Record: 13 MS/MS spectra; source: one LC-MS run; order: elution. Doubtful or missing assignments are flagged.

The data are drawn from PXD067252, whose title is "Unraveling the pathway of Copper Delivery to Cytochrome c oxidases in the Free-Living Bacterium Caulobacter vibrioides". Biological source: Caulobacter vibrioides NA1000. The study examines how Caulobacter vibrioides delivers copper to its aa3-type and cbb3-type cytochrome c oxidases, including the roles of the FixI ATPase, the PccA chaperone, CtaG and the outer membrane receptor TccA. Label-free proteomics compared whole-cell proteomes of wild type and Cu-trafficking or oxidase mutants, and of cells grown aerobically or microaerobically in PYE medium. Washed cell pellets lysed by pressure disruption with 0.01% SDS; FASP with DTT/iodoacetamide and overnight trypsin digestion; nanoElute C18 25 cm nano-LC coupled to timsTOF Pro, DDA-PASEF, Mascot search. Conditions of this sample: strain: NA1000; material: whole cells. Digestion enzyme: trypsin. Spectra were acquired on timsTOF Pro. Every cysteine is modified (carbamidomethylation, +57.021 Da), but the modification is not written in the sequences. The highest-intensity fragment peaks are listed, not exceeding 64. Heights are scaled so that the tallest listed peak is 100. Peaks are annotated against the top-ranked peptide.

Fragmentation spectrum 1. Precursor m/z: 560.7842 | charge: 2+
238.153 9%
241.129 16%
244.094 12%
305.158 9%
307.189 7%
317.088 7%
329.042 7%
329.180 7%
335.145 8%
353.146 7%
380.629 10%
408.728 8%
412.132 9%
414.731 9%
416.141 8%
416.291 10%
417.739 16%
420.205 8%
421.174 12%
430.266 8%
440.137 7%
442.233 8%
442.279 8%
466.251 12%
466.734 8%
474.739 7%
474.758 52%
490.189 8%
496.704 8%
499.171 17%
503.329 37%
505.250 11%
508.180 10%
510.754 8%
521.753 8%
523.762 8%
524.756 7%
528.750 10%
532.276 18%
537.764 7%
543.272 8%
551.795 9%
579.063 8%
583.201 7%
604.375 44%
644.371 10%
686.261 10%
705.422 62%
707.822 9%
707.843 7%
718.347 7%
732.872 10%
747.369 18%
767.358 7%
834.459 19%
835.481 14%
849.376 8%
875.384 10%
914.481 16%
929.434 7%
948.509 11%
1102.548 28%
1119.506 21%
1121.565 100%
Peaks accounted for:
408.728	y7-H2O(2+)
416.141	b4
416.291	y3
417.739	y7(2+)
430.266	int TSLK
466.251	y8-NH3(2+)
474.758	y8(2+)
499.171	b5-H2O
503.329	y4
523.762	y9-NH3(2+)
532.276	y9(2+)
604.375	y5
705.422	y6
834.459	y7
948.509	y8
Likeliest peptide: GDNETTSLKR, probability 99%
Calculated monoisotopic mass: 1119.5520 Da; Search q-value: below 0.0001; Protein match: ATP-dependent helicase, dinG family (CCNA_02118, A0A0H3C881)

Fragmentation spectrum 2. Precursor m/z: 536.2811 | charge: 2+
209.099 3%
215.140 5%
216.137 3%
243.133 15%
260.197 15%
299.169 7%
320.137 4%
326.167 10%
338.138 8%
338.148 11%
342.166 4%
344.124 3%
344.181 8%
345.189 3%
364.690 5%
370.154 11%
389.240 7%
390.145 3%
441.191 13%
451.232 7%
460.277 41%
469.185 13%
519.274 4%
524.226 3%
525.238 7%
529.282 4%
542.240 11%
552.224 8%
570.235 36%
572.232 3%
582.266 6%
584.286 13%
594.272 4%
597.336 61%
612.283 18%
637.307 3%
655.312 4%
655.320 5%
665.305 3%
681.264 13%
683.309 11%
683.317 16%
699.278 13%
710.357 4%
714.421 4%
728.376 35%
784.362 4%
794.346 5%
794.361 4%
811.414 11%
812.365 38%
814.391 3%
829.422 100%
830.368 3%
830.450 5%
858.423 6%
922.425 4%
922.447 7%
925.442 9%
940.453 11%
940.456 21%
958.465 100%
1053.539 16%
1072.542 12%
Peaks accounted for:
215.140	a2
243.133	b2
260.197	y2
299.169	y5(2+)
320.137	int HAE-H2O
326.167	b3-H2O
338.148	int HAE
342.166	b6(2+)
344.181	b3
364.690	y6(2+)
370.154	int TMH
389.240	y3
441.191	int TMHA
451.232	int HAEL
460.277	y4
469.185	int MHAE
584.286	a5
594.272	b5-H2O
597.336	y5
612.283	b5
655.320	a6
665.305	b6-H2O
683.317	b6
728.376	y6
784.362	a7
794.346	b7-H2O
811.414	y7-H2O
812.365	b7
829.422	y7
925.442	b8
940.456	y8-H2O
958.465	y8
Likeliest peptide: LETMHAELK, probability 99%
Calculated monoisotopic mass: 1070.5430 Da; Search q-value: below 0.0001; Protein match: histidine kinase (CCNA_02587, A0A0H3CAX2)

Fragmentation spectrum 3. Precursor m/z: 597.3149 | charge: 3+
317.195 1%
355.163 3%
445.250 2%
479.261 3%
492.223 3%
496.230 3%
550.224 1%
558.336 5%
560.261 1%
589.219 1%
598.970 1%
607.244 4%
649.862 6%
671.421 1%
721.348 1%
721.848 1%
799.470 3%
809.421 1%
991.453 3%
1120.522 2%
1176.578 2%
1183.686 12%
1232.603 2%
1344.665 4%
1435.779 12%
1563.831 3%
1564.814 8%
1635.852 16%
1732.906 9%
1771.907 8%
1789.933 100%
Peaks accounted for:
317.195	y3
355.163	b4
445.250	y4
492.223	b5
496.230	b9(2+)
550.224	int PAEHD
558.336	y5
560.261	b10(2+)
607.244	b6
649.862	y11(2+)
671.421	y6
799.470	y7
809.421	y14-H2O(2+)
991.453	b9
1183.686	y10
1232.603	b11
1435.779	y12
1564.814	y13
1635.852	y14
1732.906	y15
1789.933	prec
Likeliest peptide: GPAEHDLRDQIIQAAR, probability 99%
Calculated monoisotopic mass: 1788.9231 Da; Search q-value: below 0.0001; Protein match: TetR-family transcriptional regulator (CCNA_01864, A0A0H3C8D2)

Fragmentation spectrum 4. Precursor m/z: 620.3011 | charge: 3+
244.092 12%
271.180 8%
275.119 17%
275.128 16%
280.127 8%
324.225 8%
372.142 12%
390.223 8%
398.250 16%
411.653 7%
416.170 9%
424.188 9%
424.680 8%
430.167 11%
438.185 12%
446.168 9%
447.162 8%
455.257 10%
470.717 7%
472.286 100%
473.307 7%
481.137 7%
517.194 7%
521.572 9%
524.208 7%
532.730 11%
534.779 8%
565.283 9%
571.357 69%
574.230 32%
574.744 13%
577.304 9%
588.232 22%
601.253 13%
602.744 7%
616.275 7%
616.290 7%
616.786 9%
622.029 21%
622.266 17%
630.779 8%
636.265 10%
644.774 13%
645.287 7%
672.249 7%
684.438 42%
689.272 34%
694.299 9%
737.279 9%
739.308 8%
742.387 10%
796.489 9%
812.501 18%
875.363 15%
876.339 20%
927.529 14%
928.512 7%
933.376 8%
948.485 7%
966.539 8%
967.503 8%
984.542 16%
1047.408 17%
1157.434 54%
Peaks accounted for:
244.092	int DQ
275.128	b2
372.142	b3-H2O
438.185	b8(2+)
455.257	y4-NH3
472.286	y4
524.208	b10(2+)
571.357	y5
577.304	y10-NH3(2+)
588.232	b11(2+)
636.265	b12-NH3(2+)
644.774	b12(2+)
672.249	b7-NH3
684.438	y6
689.272	b7
694.299	b13(2+)
812.501	y7
875.363	b8
927.529	y8
966.539	y9-H2O
967.503	y9-NH3
984.542	y9
1047.408	b10
1157.434	b11-H2O
Likeliest peptide: HHDGAGNWGDQIVPTVR, probability 99%
Calculated monoisotopic mass: 1857.8870 Da; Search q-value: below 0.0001; Protein match: Uncharacterized protein (CCNA_01842, A0A0H3CAF8)

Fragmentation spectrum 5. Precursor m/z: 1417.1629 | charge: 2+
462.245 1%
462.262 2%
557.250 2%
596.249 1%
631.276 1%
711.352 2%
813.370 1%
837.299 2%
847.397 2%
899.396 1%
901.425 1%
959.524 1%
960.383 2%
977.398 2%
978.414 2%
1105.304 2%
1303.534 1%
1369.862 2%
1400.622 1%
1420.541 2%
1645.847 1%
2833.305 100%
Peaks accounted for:
462.262	y4
631.276	b6
959.524	y9
960.383	b10-NH3
977.398	b10
1303.534	b13
2833.305	prec
Likeliest peptide: MSALNNSGAMPNDDAGSLQGVNNIEVSK, probability 60%; anything else, probability 40%

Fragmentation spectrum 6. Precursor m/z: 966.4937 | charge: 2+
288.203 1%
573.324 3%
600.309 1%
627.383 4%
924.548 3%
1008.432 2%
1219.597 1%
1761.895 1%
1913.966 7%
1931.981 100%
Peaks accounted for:
573.324	y5
600.309	b6
1219.597	y11
1761.895	y16
1931.981	prec
Likeliest peptide: IGGPFQLTDMNGKPVTEK, probability 60%; anything else, probability 40%

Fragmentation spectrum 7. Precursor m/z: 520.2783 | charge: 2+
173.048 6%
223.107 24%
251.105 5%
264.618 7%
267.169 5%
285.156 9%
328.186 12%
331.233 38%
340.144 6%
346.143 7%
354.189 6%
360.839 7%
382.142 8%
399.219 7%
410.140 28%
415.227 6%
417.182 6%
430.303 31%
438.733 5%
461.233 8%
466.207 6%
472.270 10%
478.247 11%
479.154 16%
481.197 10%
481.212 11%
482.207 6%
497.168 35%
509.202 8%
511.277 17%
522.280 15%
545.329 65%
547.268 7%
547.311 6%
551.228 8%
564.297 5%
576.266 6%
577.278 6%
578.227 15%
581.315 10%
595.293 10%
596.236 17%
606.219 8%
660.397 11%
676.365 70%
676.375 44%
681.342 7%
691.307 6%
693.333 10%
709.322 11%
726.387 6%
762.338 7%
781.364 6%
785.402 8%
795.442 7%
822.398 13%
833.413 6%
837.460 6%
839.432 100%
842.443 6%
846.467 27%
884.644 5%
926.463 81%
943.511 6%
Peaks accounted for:
328.186	int DVL
331.233	y3
346.143	int MDV
382.142	int SYM
410.140	int YMD
430.303	y4
497.168	int SYMD
511.277	prec-H2O(2+)
545.329	y5
676.375	y6
691.307	b6-H2O
709.322	b6
822.398	b7
839.432	y7
926.463	y8
Likeliest peptide: LSYMDVLAK, probability 99%
Calculated monoisotopic mass: 1038.5420 Da; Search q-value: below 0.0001; Protein match: Uridylate kinase (pyrH, Q9A705)

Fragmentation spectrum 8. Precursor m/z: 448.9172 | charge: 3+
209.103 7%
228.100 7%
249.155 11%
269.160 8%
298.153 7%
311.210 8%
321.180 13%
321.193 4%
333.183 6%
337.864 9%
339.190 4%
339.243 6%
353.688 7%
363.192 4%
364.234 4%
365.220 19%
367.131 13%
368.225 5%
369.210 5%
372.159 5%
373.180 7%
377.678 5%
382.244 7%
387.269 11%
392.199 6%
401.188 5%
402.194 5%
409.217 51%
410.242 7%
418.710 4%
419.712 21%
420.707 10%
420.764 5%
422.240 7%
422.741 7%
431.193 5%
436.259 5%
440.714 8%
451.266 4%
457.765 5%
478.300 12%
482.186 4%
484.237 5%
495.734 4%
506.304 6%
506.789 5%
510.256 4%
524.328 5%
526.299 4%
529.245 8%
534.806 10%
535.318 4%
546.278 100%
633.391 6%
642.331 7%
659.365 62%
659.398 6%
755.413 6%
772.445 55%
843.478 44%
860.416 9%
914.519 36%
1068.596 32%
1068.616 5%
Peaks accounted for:
209.103	int HA
249.155	a2
337.864	y9(3+)
364.234	int LLH
392.199	y3-NH3
409.217	y3
422.240	y7(2+)
422.741	y7(2+) M+1
457.765	y8(2+)
529.245	y4-NH3
534.806	y10(2+)
546.278	y4
642.331	y5-NH3
659.365	y5
755.413	y6-NH3
772.445	y6
843.478	y7
914.519	y8
1068.596	y10
Likeliest peptide: YLGPAALLHAYR, probability 99%
Calculated monoisotopic mass: 1343.7350 Da; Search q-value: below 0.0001; Protein match: Succinate dehydrogenase iron-sulfur subunit (CCNA_03641, A0A0H3CC40)

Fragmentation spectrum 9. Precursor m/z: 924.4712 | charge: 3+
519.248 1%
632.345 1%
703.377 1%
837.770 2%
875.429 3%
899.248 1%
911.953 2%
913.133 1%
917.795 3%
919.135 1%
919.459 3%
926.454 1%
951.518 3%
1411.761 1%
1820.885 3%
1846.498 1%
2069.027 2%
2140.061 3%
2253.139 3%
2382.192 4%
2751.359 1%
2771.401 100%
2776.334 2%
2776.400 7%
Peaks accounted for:
519.248	b4
632.345	b5
703.377	b6
875.429	b8
951.518	y9
1411.761	y13
1820.885	b16
2069.027	y19
2140.061	y20
2253.139	y21
2382.192	y22
2771.401	prec
Likeliest peptide: FNKELAGDGWLEANKFPTATFVSTK, probability 90%
Calculated monoisotopic mass: 2770.3966 Da; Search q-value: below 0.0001; Protein match: YceI-family periplasmic protein (CCNA_03503, A0A0H3CBR8)

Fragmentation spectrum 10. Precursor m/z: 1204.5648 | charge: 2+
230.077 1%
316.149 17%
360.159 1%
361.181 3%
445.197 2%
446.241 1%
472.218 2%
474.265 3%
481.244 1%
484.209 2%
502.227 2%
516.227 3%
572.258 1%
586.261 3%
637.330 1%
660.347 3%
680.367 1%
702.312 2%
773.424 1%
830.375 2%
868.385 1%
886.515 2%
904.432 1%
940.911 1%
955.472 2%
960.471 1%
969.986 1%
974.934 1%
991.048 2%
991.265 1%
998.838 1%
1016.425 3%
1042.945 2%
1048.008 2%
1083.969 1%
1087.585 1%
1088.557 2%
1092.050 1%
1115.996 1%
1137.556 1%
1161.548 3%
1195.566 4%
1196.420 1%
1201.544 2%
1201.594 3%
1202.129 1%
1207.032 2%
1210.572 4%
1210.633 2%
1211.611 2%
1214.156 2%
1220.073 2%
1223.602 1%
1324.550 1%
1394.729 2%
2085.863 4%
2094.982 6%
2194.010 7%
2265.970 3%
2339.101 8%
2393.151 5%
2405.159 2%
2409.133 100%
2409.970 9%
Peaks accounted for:
361.181	y3
474.265	y4
660.347	y5
773.424	y6
886.515	y7
2194.010	y19
Likeliest peptide: VDSTSGDWYDTSAHLLWIGER, probability 90%
Calculated monoisotopic mass: 2407.1081 Da; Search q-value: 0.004; Protein match: Phospho-2-dehydro-3-deoxyheptonate aldolase (CCNA_02385, A0A0H3CBY3)

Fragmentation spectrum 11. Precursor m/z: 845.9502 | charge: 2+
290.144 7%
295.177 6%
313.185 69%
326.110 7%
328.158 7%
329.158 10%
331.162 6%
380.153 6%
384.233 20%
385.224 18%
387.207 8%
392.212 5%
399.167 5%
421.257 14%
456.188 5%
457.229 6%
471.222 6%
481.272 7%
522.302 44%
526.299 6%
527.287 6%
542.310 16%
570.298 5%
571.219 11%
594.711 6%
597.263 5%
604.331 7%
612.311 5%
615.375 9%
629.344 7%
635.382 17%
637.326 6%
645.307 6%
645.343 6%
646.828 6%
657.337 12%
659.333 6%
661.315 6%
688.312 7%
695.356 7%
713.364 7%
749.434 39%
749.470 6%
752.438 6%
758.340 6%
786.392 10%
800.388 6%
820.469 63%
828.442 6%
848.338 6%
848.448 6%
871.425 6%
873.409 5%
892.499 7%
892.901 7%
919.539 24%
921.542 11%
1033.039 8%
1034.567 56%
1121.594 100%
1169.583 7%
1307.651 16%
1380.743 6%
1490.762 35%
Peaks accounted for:
295.177	b3-H2O
313.185	b3
421.257	y3
522.302	y4
542.310	a5
570.298	b5
635.382	y5
645.343	y11-H2O(2+)
657.337	b6
749.434	y6
820.469	y7
871.425	b8
919.539	y8
1034.567	y9
1121.594	y10
1169.583	b11
1307.651	y11
Likeliest peptide: ALQAWSDVANITFVR, probability 99%
Calculated monoisotopic mass: 1689.8839 Da; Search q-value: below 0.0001; Protein match: Secreted protease sapA (sapA, A0A0H3C6K3)

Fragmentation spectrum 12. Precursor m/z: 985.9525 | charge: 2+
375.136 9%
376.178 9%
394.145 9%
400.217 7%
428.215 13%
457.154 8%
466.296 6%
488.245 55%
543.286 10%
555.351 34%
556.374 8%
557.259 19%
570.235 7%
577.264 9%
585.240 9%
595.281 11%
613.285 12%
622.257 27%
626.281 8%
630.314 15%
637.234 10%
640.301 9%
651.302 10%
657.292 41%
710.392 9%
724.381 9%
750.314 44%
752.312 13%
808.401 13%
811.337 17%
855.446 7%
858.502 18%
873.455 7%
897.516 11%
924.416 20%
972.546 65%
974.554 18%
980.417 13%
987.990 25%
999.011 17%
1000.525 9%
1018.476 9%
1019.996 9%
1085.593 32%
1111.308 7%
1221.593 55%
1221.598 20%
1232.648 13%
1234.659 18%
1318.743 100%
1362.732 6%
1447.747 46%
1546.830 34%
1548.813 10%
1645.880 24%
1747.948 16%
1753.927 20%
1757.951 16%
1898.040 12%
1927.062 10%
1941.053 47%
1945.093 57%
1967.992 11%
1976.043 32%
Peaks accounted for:
488.245	y4
622.257	b5
651.302	y5
750.314	b7
811.337	y6
924.416	y7
1221.593	y10
Likeliest peptide: LDFMDGAPSLLCYPTDR, probability 90%
Calculated monoisotopic mass: 1969.8914 Da; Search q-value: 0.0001; Protein match: Error-prone DNA polymerase (dnaE2, B8H427)

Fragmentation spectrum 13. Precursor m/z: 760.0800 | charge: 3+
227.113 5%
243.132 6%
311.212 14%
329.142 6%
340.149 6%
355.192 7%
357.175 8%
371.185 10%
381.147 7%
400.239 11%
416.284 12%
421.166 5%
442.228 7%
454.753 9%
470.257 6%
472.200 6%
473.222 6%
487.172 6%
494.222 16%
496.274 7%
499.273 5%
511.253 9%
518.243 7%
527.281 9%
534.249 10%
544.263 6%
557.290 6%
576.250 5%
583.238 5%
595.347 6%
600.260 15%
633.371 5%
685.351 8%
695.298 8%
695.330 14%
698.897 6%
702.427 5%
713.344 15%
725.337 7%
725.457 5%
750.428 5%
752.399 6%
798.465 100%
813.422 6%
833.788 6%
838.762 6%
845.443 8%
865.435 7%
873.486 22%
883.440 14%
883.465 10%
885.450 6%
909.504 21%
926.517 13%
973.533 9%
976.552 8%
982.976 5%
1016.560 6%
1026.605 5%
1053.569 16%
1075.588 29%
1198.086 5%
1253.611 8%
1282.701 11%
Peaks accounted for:
357.175	int EVQ
416.284	y4
454.753	y9-H2O(2+)
472.200	b4
496.274	int PGDIL
583.238	b6-NH3
600.260	b6
685.351	a7
695.330	b7-H2O
713.344	b7
798.465	y8
865.435	b9-H2O
883.440	b9
909.504	y9-NH3
926.517	y9
1053.569	b11
1253.611	b13
1282.701	y13
Likeliest peptide: NLDEAGIVAIGAEVQPGDILVGK, probability 90%
Calculated monoisotopic mass: 2277.2216 Da; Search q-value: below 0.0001; Protein match: DNA-directed RNA polymerase subunit beta (rpoB, B8GZW7)